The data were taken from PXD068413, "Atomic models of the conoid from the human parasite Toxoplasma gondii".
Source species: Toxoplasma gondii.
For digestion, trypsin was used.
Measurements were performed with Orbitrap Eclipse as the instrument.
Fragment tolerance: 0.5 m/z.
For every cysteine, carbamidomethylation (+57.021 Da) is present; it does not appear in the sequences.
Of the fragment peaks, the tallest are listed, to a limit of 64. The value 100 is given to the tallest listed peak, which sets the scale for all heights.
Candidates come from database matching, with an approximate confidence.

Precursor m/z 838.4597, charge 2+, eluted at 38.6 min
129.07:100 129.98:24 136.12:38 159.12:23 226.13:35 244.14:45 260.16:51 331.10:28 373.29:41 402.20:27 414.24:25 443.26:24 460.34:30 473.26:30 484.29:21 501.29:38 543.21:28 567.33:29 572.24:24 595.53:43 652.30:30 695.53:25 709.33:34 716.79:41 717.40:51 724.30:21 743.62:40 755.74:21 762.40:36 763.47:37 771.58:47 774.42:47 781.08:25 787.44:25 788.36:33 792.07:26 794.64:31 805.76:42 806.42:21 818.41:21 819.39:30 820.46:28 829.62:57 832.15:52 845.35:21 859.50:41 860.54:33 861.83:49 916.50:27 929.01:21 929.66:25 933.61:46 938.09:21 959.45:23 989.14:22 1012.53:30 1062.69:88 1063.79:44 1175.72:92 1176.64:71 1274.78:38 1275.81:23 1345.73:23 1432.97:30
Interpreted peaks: {"y(1)-H2O": 129.07, "b(2)-H2O": 226.13, "b(2)": 244.14, "y(2)": 260.16, "b(3)": 331.10, "y(3)": 373.29, "b(4)": 402.20, "y(4)-NH3": 443.26, "y(4)": 460.34, "a(5)": 473.26, "b(5)-NH3": 484.29, "b(5)": 501.29, "y(13)^2+": 716.79, "y(6)": 717.40, "y(14)^2+": 781.08, "p-H2O^2+": 829.62, "y(8)-NH3": 916.50, "y(8)": 933.61, "b(9)": 959.45, "y(9)": 1062.69, "y(9) isotope": 1063.79, "y(10)": 1175.72, "y(10) isotope": 1176.64, "y(11)": 1274.78, "y(11) isotope": 1275.81, "y(12)": 1345.73, "y(13)": 1432.97}
Putative peptide: DKSAVLESEKESLLK
Estimated probability: 99%
Mods: none
Elemental formula: C72H126N18O27
Calculated mass: 1674.9040 Da
Error: +0.5 ppm
Explained intensity: 50%
Backbone bonds with an ion: 11 of 14
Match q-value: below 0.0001
Protein: Uncharacterized protein (TGME49_244470, S8GFE9)
Position in protein: 1834-1848
Organism: Toxoplasma gondii
Observed mass: 1674.905 Da
Order not shown by the fragments: S8-E9, K10-E11, L14-K15